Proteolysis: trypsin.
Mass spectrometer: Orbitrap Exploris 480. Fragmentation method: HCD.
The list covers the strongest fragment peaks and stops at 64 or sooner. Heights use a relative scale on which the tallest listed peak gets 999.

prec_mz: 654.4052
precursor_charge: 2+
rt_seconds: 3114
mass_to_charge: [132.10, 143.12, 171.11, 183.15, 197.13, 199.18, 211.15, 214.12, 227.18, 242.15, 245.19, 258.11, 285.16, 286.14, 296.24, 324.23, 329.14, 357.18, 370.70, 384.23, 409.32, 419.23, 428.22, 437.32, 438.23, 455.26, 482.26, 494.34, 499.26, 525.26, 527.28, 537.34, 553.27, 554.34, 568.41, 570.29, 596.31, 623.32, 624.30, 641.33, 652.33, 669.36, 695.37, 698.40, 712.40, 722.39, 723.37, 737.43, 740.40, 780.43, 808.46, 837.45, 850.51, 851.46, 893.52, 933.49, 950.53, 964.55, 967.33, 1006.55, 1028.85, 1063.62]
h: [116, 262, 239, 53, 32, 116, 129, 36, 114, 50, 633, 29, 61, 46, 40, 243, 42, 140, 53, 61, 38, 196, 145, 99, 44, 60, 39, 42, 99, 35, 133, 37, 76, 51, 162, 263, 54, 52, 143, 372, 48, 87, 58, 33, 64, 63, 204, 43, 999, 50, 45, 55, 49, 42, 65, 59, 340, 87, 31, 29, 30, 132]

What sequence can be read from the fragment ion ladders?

The 2+ precursor ion, m/z 654.4052, has neutral mass 1306.796 Da.

The y ions, taken from the C-terminus, build up from water plus a proton (19.018):
y1 132.10: +113.08 = L/I
y2 245.19: +113.09 = L/I
y? 568.41: +323.22 = a stretch that the mass alone does not identify
Difference between MH+ and the last y ion: 739.39 = a stretch that the mass alone does not identify

The b ladder begins at 1.007 (a proton) and is read from the N-terminus:
b2 171.11: +170.10 = a gap that fits A + V, or G + L/I (order open)
b3 242.15: +71.04 = A
b4 357.18: +115.03 = D
b5 428.22: +71.04 = A
b6 527.28: +99.06 = V
b7 641.33: +114.05 = N
b8 740.40: +99.07 = V
b9 837.45: +97.05 = P
b10 950.53: +113.08 = L/I
b11 1063.62: +113.09 = L/I
Delta (MH+ - H2O - last b): 226.17 = maybe L/I + L/I

That gives [170.10]ADAVNVPLLLL; these steps do not settle the rest. L stands for leucine or isoleucine, which have the same mass.

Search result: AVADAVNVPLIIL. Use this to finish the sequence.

170.10: AV, 170.106 by calculation
The whole peptide comes to 1306.786 Da, against 1306.796 measured.

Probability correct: 99%
Interpreted peaks: 132.10 (y1), 245.19 (y2), 568.41 (y5), 171.11 (b2), 242.15 (b3), 357.18 (b4), 428.22 (b5), 527.28 (b6), 641.33 (b7), 740.40 (b8), 837.45 (b9), 950.53 (b10), 1063.62 (b11), 227.18 (y2-H2O), 623.32 (b7-H2O), 624.30 (b7-NH3), 722.39 (b8-H2O), 723.37 (b8-NH3), 143.12 (a2), 712.40 (a8), 183.15 (internal-PL-CO), 197.13 (internal-VP), 211.15 (internal-PL), 214.12 (internal-VN), 258.11 (internal-ADA), 285.16 (internal-AVN), 324.23 (internal-PLI), 384.23 (internal-AVNV), 437.32 (internal-PLII)